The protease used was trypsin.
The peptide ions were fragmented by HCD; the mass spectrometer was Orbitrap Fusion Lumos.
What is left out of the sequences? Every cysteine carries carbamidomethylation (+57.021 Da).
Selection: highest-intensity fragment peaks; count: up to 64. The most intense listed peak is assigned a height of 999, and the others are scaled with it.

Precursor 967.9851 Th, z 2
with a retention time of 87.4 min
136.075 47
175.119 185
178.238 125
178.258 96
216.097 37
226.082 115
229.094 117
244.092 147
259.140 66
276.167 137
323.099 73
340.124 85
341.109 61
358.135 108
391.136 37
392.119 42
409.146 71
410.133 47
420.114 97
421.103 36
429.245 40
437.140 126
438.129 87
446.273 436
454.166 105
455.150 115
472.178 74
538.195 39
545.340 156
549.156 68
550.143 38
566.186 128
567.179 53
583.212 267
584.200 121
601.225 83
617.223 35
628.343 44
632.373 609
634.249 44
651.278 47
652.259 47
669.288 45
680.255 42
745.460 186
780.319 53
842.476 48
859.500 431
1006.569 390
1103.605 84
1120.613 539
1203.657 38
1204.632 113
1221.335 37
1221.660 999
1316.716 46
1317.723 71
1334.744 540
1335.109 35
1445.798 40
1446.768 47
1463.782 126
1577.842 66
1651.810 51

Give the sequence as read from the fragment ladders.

Precursor (2+) at m/z 967.9851: neutral mass 1933.956 Da.

With water plus a proton (19.018) as the starting point, the y ladder from the C-terminus reads:
y1 175.119: +156.101 = R
y2 276.167: +101.048 = T
y4 446.273: +170.106 = tentatively A + V, or G + L/I, order unknown
y5 545.340: +99.067 = V
y6 632.373: +87.033 = S
y7 745.460: +113.087 = L/I
y8 859.500: +114.040 = N
y9 1006.569: +147.069 = F
y10 1120.613: +114.044 = N
y11 1221.660: +101.047 = T
y12 1334.744: +113.084 = L/I
y13 1463.782: +129.038 = E
y14 1577.842: +114.060 = N
Step from the final y ion to the whole peptide (MH+): 357.12 = an unassigned stretch

Take a proton (1.007) as the start and read the b series from the N-terminus:
b2 244.092: +243.085 = tentatively D + Q, or E + N, or G + W, order unknown
b3 358.135: +114.043 = N
b4 472.178: +114.043 = N
b5 601.225: +129.047 = E

Combined: (243.085 Da)NNELTNFNLSV(170.106 Da)TR. These steps give only the mass of each gap. Each L may be isoleucine.

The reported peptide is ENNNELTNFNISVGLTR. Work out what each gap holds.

Gap 243.085 -> EN (243.086)
Gap 170.106 -> GL (170.106)
The whole peptide comes to 1933.949 Da, against 1933.956 measured.

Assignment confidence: 99%
Peak annotations:
175.119,y1
216.097,a2
226.082,b2-H2O
229.094,internal NN
244.092,b2
259.140,y2-NH3
276.167,y2
340.124,b3-H2O
341.109,b3-NH3
358.135,b3
429.245,y4-NH3
446.273,y4
454.166,b4-H2O
455.150,b4-NH3
472.178,b4
545.340,y5
583.212,b5-H2O
584.200,b5-NH3
601.225,b5
632.373,y6
745.460,y7
842.476,y8-NH3
859.500,y8
1006.569,y9
1120.613,y10
1203.657,y11-H2O
1204.632,y11-NH3
1221.660,y11
1317.723,y12-NH3
1334.744,y12
1446.768,y13-NH3
1463.782,y13
1577.842,y14